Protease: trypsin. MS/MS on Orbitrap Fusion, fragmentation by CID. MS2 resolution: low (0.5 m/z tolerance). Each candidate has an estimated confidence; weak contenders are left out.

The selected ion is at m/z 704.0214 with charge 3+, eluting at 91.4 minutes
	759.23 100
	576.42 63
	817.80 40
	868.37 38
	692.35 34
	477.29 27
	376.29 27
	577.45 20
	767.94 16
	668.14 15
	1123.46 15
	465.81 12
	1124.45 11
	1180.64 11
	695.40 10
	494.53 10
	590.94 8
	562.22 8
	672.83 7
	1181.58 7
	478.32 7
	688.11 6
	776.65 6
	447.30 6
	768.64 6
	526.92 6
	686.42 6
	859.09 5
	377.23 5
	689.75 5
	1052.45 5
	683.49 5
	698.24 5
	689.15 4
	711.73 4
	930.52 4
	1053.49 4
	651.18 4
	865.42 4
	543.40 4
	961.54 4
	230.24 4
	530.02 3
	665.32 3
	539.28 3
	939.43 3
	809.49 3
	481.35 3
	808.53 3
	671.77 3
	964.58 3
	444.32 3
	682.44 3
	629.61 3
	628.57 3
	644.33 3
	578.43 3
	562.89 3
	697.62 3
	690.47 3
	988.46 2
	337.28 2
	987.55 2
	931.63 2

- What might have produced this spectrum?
  [+229.1629]-C[+57.0215]C[+57.0215]DGGC[+57.0215]IAGPGSIVTK[+229.1629]
Estimated probability: 99%

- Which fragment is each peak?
  759.23 is b13-H2O^2; 576.42 is y3; 817.80 is b14^2; 868.37 is b15^2; 477.29 is y2; 376.29 is y1; 577.45 is y3 M+1; 767.94 is b13^2; 668.14 is b11^2; 1123.46 is b8; 465.81 is y7^2; 1124.45 is b8 M+1; 1180.64 is b9; 494.53 is y8^2; 590.94 is b9^2; 562.22 is b8^2; 1181.58 is b9 M+1; 478.32 is y2 M+1; 776.65 is y5; 377.23 is y1 M+1; 1052.45 is b7; 930.52 is y7; 530.02 is y9^2; 665.32 is b3; 939.43 is b6; 987.55 is y8; 931.63 is y7 M+1